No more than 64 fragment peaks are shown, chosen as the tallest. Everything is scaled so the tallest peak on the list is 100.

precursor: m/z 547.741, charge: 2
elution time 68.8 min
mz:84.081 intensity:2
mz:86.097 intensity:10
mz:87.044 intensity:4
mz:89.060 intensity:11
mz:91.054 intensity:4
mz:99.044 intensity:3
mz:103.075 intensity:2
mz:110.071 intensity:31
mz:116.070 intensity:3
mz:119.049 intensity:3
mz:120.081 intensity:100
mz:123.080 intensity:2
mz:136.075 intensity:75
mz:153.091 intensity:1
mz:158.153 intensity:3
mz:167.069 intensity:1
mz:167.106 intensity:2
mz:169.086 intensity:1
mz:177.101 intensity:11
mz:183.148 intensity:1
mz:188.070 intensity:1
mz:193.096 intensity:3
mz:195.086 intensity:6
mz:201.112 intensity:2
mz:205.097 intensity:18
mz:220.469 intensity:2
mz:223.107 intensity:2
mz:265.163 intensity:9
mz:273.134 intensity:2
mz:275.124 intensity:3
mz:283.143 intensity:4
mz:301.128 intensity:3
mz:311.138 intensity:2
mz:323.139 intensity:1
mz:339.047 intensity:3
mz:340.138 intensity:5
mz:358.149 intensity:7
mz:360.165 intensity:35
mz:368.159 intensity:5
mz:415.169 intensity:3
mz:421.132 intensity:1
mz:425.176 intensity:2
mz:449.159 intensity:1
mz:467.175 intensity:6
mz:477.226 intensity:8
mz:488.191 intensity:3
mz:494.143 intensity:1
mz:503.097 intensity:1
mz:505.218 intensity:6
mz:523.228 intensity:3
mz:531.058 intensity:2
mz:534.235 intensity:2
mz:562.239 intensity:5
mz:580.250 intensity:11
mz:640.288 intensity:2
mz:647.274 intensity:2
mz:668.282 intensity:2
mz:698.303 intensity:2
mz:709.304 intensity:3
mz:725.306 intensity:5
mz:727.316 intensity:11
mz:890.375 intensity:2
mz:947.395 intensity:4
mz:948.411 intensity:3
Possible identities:
1. FGYFGYHGF (confidence 0.99)
PTMs: none | Formula: C57H63N11O12 | Share of listed intensity explained: 71% | Bond coverage: 7 of 8 | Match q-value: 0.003 | Source protein: Enamelin (ENAM, Q9NRM1) | Protein positions: 200-208 | Species: Homo sapiens | Order taken from the database: G8-F9
Peak identities: 223.107 (y2 +GF), 360.165 (y3 +H), 523.228 (y4 +Y), 580.250 (y5 +G), 727.316 (y6 +F), 890.375 (y7 +Y), 947.395 (y8 +G), 205.097 (b2 +FG), 368.159 (b3 +Y), 505.218 (y4-H2O), 177.101 (a2), 195.086 (internal-HG), 273.134 (internal-YH-CO), 283.143 (internal-YF-CO), 301.128 (internal-YH), 311.138 (internal-YF), 358.149 (internal-GYH), 415.169 (internal-GYHG), 110.071 (immonium H), 120.081 (immonium F), 136.075 (immonium Y)

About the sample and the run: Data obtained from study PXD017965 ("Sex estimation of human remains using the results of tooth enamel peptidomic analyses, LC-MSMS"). Organism(s): Homo sapiens. Sample details: material: tooth enamel (archaeological remains). Undigested sample; no protease applied. Mass spectrometer used: Q Exactive.